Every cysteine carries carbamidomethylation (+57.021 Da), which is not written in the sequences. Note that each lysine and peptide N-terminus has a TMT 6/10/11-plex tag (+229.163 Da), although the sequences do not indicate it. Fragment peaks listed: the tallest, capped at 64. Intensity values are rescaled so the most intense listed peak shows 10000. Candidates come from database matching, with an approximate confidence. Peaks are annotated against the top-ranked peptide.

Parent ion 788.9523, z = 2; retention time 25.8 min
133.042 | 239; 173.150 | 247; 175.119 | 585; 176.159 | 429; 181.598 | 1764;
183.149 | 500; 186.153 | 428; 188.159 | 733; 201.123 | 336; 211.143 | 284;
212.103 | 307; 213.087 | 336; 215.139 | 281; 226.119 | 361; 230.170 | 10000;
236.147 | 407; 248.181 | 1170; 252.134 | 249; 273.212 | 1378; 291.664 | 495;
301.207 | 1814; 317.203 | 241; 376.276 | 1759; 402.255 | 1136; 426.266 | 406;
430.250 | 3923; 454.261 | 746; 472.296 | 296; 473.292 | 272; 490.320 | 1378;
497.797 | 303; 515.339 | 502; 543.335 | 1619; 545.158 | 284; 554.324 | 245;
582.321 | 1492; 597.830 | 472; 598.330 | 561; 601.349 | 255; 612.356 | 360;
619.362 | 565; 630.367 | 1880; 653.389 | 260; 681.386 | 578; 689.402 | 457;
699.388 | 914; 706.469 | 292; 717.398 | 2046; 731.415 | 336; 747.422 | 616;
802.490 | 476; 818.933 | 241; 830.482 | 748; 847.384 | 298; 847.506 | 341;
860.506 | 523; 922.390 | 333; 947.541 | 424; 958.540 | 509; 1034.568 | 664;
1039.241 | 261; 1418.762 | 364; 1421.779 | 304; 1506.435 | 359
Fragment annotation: 230.170 [tag ion] | 430.250 [b2] | 717.398 [b5] | 630.367 [b4] | 301.207 [b1] | 376.276 [y1] | 543.335 [b3] | 273.212 [a1] | 490.320 [y2] | 402.255 [a2] | 699.388 [b5-H2O] | 830.482 [b6] | 1034.568 [y7] | 747.422 [y4] | 619.362 [y3] | 860.506 [y5] | 958.540 [b7] | 515.339 [a3] | 802.490 [a6] | 689.402 [a5] | 947.541 [y6] | 612.356 [b4-H2O] | 201.123 [int IS] | 473.292 [y2-NH3] | 601.349 [y3-H2O]
Peptide candidates:
1. AEISSIQENK (0.99)
PTMs: only the fixed ones | Bonds covered: 9 of 9 | Protein: Ankycorbin (Rai14, Q5U312) | Protein's organism: Rattus norvegicus

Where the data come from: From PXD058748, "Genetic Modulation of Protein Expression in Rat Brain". The origin of the sample is Rattus norvegicus. Experimental condition: material: whole brain. Peptides were produced with trypsin as the protease. Spectra from Orbitrap Fusion, fragmentation method HCD.